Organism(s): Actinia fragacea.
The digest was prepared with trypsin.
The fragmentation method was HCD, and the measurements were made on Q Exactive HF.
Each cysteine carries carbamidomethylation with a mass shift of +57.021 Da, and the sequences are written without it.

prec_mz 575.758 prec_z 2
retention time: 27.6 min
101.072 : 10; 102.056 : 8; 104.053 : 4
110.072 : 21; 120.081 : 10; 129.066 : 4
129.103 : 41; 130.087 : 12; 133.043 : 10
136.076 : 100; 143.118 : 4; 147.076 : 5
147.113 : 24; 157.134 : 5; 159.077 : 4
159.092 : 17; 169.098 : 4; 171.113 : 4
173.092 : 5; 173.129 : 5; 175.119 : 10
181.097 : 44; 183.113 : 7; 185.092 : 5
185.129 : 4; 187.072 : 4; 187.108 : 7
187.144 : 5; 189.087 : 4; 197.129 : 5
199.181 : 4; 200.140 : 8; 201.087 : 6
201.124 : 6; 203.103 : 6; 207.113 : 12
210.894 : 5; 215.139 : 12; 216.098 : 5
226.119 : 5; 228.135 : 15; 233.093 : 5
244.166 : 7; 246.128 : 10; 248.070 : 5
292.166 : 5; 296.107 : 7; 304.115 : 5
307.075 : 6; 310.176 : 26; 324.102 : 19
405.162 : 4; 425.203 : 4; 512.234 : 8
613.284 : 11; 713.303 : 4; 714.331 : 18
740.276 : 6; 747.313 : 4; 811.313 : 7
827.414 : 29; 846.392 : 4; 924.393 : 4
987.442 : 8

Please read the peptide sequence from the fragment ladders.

Precursor record: m/z 575.758 | charge 2+ | neutral mass 1149.501 Da.

Start at 19.018 (water plus a proton) and follow the y series from the C-terminus:
y1 147.113: +128.095 = K
y2 310.176: +163.063 = Y
y3 425.203: +115.027 = D
y4 512.234: +87.031 = S
y5 613.284: +101.050 = T
y6 714.331: +101.047 = T
y7 827.414: +113.083 = L/I
y8 987.442: +160.028 = C(+57.02)
What is left from the last y ion to MH+: 163.07 = Y

The assignment is YCLTTSDYK, and calculation gives its mass as 1149.501 Da. The masses do not tell L from I, so that choice is not read from the ladders.

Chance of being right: 0.99
Peak identities: 136.076 is imm Y; 129.103 is y1-H2O+; 827.414 is y7+; 310.176 is y2+; 147.113 is y1+; 324.102 is b2+; 714.331 is y6+; 130.087 is y1-NH3+; 613.284 is y5+; 133.043 is imm C(cam); 512.234 is y4+; 987.442 is y8+; 296.107 is a2+; 304.115 is internal TSD; 292.166 is y2-H2O+; 405.162 is internal TTSD; 425.203 is y3+